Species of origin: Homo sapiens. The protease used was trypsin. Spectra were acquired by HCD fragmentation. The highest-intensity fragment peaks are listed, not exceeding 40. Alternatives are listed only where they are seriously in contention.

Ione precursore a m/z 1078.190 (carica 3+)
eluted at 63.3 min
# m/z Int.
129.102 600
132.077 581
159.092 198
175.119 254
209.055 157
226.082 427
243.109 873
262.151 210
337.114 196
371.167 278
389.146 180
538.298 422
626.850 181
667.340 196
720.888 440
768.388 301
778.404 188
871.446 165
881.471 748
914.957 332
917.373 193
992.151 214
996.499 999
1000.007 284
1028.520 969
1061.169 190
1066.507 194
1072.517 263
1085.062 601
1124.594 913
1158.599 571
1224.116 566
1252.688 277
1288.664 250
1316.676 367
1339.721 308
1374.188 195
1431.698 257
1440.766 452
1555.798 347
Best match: NQQDDGKMFIGGLSWDTSKKDLTEYLSR
Certainty: very high
Other possibilities: -
Chemical formula: C140H218N38O48S | Calculated monoisotopic mass: 3231.5506 Da | Bond coverage: 23 of 27 | Observed mass: 3231.548 Da | Residues whose order the peaks leave open: N1-Q2, G6-K7, G12-L13, Y25-L26
Peak labels: {"159.092": "immonium W", "175.119": "y1", "226.082": "b2-NH3", "243.109": "b2", "262.151": "y2", "371.167": "b3", "389.146": "internal-SWD", "538.298": "y4", "626.850": "y10(2+)", "667.340": "y5", "720.888": "y12(2+)", "768.388": "y6", "778.404": "y13(2+)", "871.446": "y14(2+)", "881.471": "y7", "914.957": "y15(2+)", "917.373": "b8", "996.499": "y8", "1000.007": "y17(2+)", "1028.520": "y18(2+)", "1072.517": "prec-NH3(3+)", "1085.062": "y19(2+)", "1124.594": "y9", "1158.599": "y20(2+)", "1224.116": "y21(2+)", "1252.688": "y10", "1316.676": "y23(2+)", "1339.721": "y11", "1374.188": "y24(2+)", "1431.698": "y25(2+)", "1440.766": "y12", "1555.798": "y13"}